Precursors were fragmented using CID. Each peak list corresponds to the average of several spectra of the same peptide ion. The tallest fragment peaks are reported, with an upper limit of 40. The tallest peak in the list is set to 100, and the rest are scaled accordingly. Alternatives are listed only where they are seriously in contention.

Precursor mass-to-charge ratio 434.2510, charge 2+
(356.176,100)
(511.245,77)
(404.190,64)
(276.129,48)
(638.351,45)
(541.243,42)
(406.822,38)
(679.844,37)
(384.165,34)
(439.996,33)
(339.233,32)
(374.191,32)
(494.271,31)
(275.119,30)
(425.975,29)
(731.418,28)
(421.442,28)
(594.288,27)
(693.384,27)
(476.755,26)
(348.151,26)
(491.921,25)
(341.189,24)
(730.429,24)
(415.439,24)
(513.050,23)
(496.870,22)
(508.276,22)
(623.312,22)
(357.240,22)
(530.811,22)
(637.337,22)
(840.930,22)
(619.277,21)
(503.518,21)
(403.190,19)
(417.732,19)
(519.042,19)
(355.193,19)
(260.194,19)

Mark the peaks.
260.194: y2 +LK
357.240: y3 +P
730.429: y6 +HVH
275.119: b2 +HH
374.191: b3 +V
511.245: b4 +H
339.233: y3-H2O
356.176: b3-H2O

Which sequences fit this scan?
HHVHPLK
Assignment confidence: confident, 99%
Alternatives: n/a

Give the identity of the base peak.
The peak at m/z 356.176 is assigned to b3-H2O, which represents the first 3 residues (HHV), charge 1+ after loss of water.

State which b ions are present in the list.
b2, b3 and b4.

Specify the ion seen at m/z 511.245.
m/z 511.245, ion b4, the first 4 residues (HHVH), charge 1+.